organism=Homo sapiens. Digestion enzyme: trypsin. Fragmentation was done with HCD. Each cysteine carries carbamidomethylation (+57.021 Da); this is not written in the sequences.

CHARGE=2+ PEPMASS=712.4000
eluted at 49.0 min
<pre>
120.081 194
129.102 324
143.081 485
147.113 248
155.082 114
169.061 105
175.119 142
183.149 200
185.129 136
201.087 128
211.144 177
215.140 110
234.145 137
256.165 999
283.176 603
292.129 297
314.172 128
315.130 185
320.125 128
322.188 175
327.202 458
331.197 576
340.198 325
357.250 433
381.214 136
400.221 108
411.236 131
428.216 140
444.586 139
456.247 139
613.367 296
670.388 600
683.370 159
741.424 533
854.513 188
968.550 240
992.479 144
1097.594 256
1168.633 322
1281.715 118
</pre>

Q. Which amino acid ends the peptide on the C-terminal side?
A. It is lysine (K).

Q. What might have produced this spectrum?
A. [Carbamyl]-VLAENLAGPGKPSK, probability 99%

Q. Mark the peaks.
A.
  256.165 b2
  283.176 int(PGK)
  670.388 y7
  331.197 y3
  741.424 y8
  143.081 b1
  327.202 b3
  340.198 int(GPGK)
  129.102 y1-18
  1168.633 y12
  613.367 y6
  1097.594 y11
  147.113 y1
  968.550 y10
  854.513 y9
  315.130 int(AEN)
  683.370 b6
  428.216 int(LAEN)
  456.247 b4
  234.145 y2
  185.129 int(LA)
  201.087 int(AE)
  314.172 y3-17
  1281.715 y13
  155.082 int(GP)

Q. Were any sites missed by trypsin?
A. None.

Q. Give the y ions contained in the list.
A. y1, y2, y3, y6, y7, y8, y9, y10, y11, y12 and y13.

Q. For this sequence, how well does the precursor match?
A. The deviation from the calculated m/z of 712.3988 is +1.7 ppm.